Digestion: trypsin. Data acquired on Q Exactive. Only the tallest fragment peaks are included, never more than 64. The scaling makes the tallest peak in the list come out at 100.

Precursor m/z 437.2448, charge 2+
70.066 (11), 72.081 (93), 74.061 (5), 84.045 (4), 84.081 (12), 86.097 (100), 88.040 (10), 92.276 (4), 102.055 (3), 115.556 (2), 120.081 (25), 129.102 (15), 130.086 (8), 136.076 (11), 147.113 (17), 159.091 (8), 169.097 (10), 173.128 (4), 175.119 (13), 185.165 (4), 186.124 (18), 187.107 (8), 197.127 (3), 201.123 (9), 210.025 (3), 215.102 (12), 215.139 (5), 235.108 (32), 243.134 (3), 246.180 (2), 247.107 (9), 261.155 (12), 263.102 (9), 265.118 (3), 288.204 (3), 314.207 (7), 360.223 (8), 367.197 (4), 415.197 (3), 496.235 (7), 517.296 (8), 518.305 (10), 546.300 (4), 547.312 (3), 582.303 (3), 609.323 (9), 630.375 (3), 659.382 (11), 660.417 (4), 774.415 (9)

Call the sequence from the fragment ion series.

A neutral mass of 872.475 Da follows from the precursor at m/z 437.2448 with charge 2+.

y ladder (C-terminus first), start = water + proton (19.018):
y1 147.113: +128.095 = K
y2 261.155: +114.042 = N
y3 360.223: +99.068 = V
y4 546.300: +186.077 = W
y5 659.382: +113.082 = L/I
y6 774.415: +115.033 = D
MH+ exceeds the last y ion by 99.07, corresponding to V

The matching sequence is VDLWVNK, which has a calculated mass of 872.476 Da. These steps cannot tell L from I.

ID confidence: almost certain
Assigned peaks:
* 72.08 = immonium V
* 84.08 = immonium K-17
* 86.10 = immonium L/I
* 88.04 = immonium D
* 129.10 = y1-18
* 130.09 = y1-17
* 147.11 = y1
* 159.09 = immonium W
* 187.11 = a2
* 215.10 = b2
* 261.16 = y2
* 360.22 = y3
* 415.20 = int DLW
* 546.30 = y4
* 659.38 = y5
* 774.42 = y6